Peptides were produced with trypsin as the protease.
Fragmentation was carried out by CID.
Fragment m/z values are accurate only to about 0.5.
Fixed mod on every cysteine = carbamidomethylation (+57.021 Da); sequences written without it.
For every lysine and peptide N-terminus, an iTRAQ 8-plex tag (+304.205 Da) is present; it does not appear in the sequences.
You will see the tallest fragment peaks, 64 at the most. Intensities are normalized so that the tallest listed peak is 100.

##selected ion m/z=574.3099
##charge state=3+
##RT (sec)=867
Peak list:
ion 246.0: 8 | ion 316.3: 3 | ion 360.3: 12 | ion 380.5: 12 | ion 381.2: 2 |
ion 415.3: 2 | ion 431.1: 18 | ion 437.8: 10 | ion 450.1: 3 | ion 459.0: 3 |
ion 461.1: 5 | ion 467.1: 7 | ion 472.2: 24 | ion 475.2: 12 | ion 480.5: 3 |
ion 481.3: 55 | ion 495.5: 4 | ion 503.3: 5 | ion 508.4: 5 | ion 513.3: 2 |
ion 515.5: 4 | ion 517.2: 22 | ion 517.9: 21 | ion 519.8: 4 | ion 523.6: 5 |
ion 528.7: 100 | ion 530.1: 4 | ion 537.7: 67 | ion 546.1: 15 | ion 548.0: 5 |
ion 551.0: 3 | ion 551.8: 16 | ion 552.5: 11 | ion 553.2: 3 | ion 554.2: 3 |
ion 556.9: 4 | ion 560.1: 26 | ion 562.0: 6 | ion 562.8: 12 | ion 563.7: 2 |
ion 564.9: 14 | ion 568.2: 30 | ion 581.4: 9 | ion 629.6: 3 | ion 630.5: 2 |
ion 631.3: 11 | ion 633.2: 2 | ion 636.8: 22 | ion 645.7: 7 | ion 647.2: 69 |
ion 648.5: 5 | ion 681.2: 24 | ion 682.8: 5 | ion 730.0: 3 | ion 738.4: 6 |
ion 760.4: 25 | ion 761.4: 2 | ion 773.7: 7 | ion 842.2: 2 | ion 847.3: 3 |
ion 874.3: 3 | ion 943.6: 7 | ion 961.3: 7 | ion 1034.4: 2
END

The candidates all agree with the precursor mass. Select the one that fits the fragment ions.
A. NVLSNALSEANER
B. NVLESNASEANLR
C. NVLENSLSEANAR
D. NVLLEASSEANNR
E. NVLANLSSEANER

Option: C; peptide: NVLENSLSEANAR.

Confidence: very high
Fragment matches: 246.0 y2; 360.3 y3; 431.1 y4; 560.1 y5; 647.2 y6; 847.3 y8; 546.1 y10 2+; 631.3 b3; 874.3 b5; 437.8 b5 2+; 537.7 b7 2+; 581.4 b8 2+; 681.2 b10 2+; 738.4 b11 2+; 528.7 b7-H2O 2+; 636.8 b9-H2O 2+; 380.5 y7 2+ or b4 2+; 472.2 b6-H2O 2+ or y9-H2O 2+; 481.3 y9 2+ or b6 2+; 760.4 b4 or y7; 568.2 p-H2O 3+